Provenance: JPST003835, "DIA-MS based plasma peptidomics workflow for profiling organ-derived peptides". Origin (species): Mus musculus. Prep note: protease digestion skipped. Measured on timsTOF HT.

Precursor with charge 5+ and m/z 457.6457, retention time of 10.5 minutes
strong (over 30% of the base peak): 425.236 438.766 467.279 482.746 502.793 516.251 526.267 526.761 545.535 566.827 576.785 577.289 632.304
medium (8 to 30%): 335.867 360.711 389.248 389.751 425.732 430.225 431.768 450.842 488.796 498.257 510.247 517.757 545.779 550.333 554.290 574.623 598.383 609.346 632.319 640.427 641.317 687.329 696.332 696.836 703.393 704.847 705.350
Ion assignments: y8^2 at 526.267, y15^3 at 577.289, b9^2 at 467.279, y10-NH3^2 at 632.304, b10^2 at 502.793, y9^2 at 576.785, y6^2 at 425.236, y7^2 at 482.746, b11^2 at 566.827, b8^2 at 438.766, y5^2 at 360.711, y8-NH3^2 at 517.757, y12^2 isotope at 705.350, y12-NH3^2 isotope at 696.836, y12-NH3^2 at 696.332, y12^2 at 704.847, y5-NH3 at 703.393, b6-NH3 at 609.346
Plausible peptides:
* AQRAKALHGAQTSDEERFLR	probable, 90%
PTMs: none
Calculated mass: 2283.1832 Da
Backbone bonds with an ion: 9 of 19
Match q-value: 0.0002